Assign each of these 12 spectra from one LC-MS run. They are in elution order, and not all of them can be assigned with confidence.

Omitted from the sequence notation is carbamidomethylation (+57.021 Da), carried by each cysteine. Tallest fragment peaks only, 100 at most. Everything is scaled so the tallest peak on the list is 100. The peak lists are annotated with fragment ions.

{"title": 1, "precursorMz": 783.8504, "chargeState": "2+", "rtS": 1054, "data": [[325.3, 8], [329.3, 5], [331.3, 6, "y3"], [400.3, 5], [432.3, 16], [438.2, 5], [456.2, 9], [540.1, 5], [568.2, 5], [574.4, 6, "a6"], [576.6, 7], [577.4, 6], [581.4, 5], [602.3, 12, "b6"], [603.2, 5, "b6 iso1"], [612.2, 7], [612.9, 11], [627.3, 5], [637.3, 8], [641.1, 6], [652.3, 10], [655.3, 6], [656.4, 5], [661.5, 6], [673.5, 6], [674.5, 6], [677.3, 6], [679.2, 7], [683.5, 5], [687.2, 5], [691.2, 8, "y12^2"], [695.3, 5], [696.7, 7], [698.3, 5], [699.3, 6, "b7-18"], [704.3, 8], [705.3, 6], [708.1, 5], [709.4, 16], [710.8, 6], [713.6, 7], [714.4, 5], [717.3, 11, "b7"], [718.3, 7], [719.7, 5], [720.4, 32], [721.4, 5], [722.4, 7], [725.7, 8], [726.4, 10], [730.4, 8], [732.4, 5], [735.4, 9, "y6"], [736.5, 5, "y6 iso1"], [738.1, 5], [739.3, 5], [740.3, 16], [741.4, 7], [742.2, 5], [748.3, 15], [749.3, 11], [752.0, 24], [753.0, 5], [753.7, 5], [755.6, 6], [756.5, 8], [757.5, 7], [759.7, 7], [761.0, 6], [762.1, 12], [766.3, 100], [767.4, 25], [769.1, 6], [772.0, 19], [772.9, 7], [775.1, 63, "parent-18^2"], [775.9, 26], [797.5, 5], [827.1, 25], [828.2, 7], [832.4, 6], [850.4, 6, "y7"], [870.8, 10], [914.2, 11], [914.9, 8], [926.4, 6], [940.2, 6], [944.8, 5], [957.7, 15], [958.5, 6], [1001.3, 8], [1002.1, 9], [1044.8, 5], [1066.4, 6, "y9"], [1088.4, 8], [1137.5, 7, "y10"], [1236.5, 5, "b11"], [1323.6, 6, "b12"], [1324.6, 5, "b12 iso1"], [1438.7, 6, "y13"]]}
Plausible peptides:
- KGEDATDDQFESPK (confidence 0.90)
PTMs: none | Calculated mass: 1565.6845 Da | Specificity: one end was not made by the enzyme

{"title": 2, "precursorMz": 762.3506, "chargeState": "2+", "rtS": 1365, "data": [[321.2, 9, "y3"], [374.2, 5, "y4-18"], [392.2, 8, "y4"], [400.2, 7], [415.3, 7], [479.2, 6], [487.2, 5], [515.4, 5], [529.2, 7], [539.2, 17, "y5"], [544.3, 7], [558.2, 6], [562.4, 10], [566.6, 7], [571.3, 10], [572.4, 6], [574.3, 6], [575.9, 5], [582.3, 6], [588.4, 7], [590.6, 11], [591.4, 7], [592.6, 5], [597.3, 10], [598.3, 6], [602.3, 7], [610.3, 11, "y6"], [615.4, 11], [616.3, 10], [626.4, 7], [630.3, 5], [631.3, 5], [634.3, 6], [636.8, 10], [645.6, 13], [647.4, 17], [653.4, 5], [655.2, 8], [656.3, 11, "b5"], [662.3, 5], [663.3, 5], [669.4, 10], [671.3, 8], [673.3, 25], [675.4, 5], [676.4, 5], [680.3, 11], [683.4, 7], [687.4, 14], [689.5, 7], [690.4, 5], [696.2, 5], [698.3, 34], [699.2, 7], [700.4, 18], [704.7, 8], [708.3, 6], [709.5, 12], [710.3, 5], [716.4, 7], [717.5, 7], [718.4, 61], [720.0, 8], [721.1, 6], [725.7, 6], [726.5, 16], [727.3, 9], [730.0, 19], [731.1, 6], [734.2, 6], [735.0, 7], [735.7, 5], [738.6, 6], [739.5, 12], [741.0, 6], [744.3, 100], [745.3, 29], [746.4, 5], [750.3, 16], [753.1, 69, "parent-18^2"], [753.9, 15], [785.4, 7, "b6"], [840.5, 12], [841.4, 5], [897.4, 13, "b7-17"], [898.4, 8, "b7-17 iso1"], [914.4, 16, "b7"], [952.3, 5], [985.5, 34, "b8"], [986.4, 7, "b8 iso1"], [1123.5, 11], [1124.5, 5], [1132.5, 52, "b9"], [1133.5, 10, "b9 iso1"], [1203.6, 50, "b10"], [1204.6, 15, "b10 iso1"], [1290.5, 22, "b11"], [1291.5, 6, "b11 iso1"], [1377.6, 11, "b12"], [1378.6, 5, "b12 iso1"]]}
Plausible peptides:
- LQREEEEAFASSQ (confidence 0.99)
PTMs: none | Calculated mass: 1522.6900 Da | Specificity: one end was not made by the enzyme

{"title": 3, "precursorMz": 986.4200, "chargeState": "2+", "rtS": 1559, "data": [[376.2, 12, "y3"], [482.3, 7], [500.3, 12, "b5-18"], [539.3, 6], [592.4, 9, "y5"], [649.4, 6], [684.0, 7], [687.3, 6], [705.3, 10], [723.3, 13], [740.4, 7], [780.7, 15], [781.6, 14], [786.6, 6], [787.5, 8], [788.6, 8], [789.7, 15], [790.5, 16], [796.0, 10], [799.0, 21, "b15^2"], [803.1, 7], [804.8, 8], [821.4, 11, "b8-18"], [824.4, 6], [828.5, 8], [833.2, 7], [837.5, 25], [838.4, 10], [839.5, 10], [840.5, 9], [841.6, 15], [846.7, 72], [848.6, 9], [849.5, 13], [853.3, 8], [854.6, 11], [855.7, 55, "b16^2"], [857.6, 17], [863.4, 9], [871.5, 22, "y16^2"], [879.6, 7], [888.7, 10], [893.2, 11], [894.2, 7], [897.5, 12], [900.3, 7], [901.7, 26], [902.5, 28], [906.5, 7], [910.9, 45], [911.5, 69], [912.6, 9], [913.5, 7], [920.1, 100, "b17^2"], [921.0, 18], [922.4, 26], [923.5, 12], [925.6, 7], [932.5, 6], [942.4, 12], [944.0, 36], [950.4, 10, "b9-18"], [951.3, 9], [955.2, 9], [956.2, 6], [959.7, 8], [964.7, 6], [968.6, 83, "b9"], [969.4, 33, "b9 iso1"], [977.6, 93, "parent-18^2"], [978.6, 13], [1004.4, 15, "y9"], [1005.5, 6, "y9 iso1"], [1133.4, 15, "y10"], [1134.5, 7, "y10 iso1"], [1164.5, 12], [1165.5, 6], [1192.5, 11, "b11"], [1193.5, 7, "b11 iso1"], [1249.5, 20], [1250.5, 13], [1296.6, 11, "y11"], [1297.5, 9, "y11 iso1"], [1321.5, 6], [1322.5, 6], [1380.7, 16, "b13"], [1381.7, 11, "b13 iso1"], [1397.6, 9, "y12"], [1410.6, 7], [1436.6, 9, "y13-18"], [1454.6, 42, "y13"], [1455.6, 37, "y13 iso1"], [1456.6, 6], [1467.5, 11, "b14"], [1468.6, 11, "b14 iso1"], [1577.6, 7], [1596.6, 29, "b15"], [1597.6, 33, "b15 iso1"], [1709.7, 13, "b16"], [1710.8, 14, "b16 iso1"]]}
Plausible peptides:
- TETSVGTYESHSTSELED (confidence 0.99)
PTMs: none | Calculated mass: 1970.8229 Da | Specificity: one end was not made by the enzyme

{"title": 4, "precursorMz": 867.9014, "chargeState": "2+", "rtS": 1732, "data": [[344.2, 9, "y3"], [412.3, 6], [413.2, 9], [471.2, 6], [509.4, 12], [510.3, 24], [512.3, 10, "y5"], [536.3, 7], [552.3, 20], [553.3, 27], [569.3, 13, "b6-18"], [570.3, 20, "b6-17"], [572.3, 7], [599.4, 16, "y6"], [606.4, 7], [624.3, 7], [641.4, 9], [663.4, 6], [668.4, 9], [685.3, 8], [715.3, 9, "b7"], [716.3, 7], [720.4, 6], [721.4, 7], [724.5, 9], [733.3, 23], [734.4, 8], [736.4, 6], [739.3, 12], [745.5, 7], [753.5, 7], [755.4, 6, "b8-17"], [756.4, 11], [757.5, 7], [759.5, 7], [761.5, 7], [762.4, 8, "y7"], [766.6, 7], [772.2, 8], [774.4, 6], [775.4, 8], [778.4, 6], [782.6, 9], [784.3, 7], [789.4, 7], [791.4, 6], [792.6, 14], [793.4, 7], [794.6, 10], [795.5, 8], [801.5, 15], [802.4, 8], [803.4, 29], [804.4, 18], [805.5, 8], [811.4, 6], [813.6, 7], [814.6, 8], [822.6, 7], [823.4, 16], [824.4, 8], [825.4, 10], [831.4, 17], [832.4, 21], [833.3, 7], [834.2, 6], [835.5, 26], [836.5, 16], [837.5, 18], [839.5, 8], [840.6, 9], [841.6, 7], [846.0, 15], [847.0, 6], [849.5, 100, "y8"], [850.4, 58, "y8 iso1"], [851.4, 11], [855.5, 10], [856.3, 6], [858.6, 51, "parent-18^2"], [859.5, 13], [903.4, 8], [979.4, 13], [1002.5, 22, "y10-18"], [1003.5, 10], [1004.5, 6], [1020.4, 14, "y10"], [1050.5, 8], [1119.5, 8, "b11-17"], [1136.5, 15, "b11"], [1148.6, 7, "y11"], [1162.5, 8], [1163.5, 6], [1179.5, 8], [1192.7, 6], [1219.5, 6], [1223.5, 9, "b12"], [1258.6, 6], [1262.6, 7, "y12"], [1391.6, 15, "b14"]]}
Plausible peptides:
- SVSQANQGNSYSPAPLD (confidence 0.99)
PTMs: none | Calculated mass: 1733.7857 Da | Specificity: one end was not made by the enzyme

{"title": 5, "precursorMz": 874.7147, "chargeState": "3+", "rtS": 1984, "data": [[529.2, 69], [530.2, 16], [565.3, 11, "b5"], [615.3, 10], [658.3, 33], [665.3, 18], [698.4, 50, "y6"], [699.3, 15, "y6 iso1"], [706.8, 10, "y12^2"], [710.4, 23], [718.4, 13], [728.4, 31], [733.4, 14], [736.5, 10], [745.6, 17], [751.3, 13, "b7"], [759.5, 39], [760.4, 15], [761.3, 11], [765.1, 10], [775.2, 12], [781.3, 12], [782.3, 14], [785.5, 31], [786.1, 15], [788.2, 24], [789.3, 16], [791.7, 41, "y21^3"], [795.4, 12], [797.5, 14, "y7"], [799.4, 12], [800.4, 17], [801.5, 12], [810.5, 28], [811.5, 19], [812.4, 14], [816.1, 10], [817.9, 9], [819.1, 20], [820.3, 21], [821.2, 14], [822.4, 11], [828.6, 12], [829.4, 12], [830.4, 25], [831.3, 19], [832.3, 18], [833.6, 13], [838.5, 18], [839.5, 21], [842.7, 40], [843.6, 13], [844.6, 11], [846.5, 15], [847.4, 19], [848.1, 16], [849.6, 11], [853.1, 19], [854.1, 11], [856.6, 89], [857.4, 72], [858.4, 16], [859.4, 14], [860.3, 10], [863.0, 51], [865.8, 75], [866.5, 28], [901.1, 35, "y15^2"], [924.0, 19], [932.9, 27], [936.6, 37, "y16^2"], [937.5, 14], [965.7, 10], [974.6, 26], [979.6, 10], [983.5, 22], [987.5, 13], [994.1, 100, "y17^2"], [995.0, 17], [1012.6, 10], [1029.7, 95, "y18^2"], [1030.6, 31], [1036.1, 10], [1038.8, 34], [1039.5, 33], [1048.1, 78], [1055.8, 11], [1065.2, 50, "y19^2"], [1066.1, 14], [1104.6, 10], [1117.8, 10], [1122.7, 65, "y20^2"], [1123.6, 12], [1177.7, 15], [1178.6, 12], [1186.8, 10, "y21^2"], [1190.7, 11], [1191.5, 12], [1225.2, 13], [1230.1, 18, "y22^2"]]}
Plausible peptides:
- YSQDAADACDIDEIEEVPTTSHR (confidence 0.99)
PTMs: only the fixed ones | Calculated mass: 2621.1188 Da | Specificity: one end was not made by the enzyme

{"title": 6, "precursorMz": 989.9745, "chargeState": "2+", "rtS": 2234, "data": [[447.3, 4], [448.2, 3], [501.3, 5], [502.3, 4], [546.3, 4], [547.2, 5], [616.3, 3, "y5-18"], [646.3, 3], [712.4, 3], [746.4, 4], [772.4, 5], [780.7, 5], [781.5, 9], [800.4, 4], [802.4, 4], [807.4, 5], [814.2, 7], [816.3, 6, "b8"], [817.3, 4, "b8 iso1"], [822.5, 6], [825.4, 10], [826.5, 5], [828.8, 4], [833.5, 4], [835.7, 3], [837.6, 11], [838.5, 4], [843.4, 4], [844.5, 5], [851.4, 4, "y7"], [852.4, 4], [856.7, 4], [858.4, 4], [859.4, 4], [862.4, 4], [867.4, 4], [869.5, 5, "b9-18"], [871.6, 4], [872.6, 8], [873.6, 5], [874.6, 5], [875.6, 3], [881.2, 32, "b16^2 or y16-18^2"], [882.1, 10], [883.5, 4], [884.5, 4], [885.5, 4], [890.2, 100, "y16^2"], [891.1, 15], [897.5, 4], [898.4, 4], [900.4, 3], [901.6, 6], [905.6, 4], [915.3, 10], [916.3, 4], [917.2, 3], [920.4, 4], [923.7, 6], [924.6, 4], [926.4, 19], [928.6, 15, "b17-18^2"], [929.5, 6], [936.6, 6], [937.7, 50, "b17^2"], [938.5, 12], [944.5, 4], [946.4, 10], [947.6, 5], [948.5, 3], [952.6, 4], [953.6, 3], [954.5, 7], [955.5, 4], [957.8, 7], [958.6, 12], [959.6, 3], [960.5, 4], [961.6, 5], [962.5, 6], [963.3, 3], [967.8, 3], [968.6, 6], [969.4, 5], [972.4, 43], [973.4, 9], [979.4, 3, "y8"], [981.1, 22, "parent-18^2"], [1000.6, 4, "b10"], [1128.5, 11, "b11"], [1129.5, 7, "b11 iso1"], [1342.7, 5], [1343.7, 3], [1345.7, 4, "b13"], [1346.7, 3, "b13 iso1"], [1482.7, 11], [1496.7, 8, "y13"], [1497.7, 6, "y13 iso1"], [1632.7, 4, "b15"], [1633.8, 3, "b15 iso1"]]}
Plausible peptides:
- AEPGQPVHALQGCTWQLS (confidence 0.99)
PTMs: only the fixed ones | Calculated mass: 1977.9367 Da | Specificity: one end was not made by the enzyme

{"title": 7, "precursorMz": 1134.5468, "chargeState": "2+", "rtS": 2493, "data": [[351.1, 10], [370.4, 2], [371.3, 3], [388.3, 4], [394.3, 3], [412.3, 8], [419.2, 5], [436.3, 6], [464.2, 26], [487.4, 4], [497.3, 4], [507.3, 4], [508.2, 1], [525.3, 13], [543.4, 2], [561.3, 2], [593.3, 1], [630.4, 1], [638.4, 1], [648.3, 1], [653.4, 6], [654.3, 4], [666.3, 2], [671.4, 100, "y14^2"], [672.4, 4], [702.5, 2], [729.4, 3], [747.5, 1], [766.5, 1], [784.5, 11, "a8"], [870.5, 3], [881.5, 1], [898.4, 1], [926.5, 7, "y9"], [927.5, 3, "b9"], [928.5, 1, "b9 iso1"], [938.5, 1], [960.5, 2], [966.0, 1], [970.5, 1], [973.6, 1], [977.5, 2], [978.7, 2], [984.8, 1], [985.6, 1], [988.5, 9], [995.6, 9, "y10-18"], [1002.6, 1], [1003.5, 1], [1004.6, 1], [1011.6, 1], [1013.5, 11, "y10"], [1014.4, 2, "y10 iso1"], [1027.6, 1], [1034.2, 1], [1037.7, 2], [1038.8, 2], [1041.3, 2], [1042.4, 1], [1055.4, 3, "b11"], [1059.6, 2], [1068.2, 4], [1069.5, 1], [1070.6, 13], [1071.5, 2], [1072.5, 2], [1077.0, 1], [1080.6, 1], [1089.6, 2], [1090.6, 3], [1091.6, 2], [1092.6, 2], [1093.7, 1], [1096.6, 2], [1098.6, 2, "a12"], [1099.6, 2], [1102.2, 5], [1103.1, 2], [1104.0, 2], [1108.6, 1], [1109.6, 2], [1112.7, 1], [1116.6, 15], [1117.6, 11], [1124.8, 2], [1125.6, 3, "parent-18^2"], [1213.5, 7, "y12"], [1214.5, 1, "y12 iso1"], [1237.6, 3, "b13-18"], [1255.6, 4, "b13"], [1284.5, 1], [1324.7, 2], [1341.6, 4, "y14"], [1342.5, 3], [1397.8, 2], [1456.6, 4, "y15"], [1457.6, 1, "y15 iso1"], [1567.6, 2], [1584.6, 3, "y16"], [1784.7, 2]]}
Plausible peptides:
- GEILASLQDGAAESPYGHPAGID (confidence 0.99)
PTMs: none | Calculated mass: 2267.0706 Da | Specificity: one end was not made by the enzyme

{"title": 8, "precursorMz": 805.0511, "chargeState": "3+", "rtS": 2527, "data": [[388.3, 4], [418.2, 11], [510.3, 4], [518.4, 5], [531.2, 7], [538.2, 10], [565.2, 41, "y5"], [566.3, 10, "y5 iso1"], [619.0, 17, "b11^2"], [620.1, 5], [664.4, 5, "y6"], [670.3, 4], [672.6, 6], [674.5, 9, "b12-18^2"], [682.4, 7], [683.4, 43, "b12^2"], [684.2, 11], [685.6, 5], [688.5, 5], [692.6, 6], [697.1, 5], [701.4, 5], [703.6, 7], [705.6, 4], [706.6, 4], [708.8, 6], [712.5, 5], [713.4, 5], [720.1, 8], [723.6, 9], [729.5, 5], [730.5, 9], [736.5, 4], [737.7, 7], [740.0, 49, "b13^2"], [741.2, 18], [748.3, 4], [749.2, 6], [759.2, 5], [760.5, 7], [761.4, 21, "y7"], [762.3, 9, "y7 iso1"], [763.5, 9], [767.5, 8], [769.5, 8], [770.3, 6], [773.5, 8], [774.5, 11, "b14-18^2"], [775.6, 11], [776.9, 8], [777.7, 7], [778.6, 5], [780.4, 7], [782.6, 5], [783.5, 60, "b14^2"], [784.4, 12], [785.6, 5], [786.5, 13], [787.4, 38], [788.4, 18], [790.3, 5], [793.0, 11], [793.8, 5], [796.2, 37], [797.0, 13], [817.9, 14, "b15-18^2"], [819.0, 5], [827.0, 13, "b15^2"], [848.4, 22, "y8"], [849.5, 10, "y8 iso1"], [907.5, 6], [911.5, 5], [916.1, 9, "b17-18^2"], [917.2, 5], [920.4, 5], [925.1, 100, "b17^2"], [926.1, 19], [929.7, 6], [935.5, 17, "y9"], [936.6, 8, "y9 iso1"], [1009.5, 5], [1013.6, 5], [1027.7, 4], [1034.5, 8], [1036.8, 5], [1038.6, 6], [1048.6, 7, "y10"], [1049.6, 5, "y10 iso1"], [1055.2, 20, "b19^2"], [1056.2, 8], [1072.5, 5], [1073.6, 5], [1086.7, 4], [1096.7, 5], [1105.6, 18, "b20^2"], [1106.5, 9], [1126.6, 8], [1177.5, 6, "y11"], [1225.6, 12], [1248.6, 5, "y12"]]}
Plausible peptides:
- HPSHDYDISLAELSSPVPYTNA (confidence 0.99)
PTMs: none | Calculated mass: 2412.1234 Da | Specificity: one end was not made by the enzyme

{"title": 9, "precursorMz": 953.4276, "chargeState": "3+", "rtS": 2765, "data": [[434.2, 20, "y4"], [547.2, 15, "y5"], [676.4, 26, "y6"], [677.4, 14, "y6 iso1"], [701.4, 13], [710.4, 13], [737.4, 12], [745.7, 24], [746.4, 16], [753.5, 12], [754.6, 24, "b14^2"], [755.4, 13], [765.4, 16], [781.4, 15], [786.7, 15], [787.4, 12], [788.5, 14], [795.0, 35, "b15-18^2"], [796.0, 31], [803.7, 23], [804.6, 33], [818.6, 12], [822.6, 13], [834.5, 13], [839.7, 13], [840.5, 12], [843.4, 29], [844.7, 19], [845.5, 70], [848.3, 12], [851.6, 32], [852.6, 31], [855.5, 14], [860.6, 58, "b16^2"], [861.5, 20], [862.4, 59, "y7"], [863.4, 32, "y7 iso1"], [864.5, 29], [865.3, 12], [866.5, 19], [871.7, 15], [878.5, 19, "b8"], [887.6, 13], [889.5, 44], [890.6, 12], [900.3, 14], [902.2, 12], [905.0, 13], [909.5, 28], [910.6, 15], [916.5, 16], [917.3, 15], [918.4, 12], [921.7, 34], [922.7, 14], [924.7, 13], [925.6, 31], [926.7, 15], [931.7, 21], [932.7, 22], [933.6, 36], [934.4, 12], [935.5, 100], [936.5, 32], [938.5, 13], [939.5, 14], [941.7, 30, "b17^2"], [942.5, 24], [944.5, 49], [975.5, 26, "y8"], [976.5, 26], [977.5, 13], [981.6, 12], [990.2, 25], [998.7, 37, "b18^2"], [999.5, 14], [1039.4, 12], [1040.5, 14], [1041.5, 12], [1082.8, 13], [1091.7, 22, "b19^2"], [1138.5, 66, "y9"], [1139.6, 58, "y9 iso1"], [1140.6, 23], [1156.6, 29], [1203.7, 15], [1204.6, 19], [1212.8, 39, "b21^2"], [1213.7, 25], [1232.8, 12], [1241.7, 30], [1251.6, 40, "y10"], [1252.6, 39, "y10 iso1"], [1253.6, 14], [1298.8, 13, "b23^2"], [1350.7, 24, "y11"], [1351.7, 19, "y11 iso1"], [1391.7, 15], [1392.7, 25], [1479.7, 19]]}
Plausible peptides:
- DNSSNGRM[Oxidation]DNNSQAVLYIWELGDDK at M+1 (confidence 0.50)
- DNSSN[Deamidated]GRM[Oxidation]DNNSQAVLYIWELGDDK (confidence 0.15)
- DNSSNGRM[Oxidation]DNN[Deamidated]SQAVLYIWELGDDK (confidence 0.10)
- DNSSNGRM[Oxidation]DN[Deamidated]NSQAVLYIWELGDDK (confidence 0.05)

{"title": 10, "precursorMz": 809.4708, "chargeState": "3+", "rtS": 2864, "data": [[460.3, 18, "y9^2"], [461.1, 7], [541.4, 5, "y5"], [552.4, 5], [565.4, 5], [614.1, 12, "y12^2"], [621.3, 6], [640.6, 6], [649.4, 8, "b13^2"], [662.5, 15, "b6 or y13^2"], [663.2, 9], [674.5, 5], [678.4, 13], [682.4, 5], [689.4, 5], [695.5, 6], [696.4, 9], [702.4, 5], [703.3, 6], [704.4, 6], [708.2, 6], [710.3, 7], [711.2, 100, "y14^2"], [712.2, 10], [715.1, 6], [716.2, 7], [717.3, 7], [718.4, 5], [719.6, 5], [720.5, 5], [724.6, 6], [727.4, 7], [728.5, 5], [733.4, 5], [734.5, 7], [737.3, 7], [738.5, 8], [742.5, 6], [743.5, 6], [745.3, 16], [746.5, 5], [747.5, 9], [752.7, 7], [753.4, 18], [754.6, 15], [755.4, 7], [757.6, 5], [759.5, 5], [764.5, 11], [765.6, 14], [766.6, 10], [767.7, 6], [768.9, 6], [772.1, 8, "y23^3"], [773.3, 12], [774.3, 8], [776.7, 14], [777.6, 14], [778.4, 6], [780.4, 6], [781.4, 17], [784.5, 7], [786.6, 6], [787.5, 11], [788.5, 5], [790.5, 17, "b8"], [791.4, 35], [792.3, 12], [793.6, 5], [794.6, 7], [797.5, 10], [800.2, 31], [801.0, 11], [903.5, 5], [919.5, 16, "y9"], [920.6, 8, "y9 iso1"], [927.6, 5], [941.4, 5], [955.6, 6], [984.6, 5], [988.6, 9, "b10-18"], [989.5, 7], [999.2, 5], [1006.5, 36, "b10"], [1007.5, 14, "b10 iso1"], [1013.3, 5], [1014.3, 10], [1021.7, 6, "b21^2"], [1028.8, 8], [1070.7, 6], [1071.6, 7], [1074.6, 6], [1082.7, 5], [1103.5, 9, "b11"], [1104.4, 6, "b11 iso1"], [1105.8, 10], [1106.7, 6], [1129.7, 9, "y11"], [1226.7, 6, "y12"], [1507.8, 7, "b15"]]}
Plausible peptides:
- LIHGLQGASEPPPPLPPLAGVLPR (confidence 0.90)
PTMs: none | Calculated mass: 2425.3846 Da | Specificity: one end was not made by the enzyme

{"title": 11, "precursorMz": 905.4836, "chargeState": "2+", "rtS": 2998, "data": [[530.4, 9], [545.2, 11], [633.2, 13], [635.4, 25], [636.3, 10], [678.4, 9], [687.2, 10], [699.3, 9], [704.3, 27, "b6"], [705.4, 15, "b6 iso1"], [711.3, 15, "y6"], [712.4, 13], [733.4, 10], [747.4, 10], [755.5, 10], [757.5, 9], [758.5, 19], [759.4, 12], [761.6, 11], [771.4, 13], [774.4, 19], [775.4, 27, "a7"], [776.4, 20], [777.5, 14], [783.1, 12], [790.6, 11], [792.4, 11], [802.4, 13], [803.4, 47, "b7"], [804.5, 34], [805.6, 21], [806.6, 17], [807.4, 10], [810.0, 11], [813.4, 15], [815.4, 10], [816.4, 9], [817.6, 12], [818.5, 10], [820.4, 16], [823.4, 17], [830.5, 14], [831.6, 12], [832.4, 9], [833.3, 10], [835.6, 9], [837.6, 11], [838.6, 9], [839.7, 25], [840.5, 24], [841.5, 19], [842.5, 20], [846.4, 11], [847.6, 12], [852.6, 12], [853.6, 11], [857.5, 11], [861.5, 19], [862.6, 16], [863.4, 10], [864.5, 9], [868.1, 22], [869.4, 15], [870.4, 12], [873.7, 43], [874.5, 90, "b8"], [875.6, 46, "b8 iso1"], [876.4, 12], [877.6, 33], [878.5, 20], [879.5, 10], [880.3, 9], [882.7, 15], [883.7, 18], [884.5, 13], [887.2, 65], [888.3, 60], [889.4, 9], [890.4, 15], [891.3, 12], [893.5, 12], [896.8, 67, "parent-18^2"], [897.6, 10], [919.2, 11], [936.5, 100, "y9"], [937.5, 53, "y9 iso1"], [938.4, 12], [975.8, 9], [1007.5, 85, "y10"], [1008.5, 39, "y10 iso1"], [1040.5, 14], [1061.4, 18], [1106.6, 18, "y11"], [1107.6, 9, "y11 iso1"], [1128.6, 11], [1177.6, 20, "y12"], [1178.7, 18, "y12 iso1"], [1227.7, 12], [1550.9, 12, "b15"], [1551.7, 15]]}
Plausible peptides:
- VFCLLAVAPGAHSQVQL (confidence 0.85)
PTMs: only the fixed ones | Calculated mass: 1808.9607 Da | Specificity: one end was not made by the enzyme

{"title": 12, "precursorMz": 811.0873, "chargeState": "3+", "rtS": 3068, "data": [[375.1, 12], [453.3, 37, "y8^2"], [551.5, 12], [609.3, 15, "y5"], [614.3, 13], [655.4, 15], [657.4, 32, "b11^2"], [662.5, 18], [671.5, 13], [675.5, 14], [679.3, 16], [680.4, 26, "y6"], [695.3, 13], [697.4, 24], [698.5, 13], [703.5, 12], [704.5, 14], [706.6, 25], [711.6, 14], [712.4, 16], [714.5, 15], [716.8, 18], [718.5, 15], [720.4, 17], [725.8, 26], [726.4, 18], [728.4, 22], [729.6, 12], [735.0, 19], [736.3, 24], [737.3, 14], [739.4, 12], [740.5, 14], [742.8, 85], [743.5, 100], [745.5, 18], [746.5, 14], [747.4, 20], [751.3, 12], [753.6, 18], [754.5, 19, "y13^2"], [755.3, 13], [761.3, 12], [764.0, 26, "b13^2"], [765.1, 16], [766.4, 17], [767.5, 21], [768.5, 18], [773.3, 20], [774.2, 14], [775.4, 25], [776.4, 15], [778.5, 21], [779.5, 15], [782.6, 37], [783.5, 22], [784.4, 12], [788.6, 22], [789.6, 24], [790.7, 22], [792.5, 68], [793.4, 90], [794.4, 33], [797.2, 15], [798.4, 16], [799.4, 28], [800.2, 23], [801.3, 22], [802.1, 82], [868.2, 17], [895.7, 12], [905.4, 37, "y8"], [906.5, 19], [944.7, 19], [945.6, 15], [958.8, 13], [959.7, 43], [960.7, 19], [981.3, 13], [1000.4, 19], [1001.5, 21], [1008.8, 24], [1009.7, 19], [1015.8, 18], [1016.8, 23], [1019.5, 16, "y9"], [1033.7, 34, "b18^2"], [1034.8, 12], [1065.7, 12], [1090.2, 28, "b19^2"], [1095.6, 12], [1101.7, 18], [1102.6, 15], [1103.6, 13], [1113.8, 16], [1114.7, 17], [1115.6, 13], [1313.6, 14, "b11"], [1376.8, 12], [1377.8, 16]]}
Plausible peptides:
- VTLIQMTHFLEVNPQADQLPH (confidence 0.75)

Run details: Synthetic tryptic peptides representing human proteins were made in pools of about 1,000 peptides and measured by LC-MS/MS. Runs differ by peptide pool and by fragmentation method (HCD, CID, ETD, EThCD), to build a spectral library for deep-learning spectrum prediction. Sample conditions: run type: standard; material: synthetic tryptic peptide pool. Acquired on Orbitrap Fusion ETD with CID. The fragment scans are low resolution (about ±0.5 m/z). These are synthetic peptides, not a digest.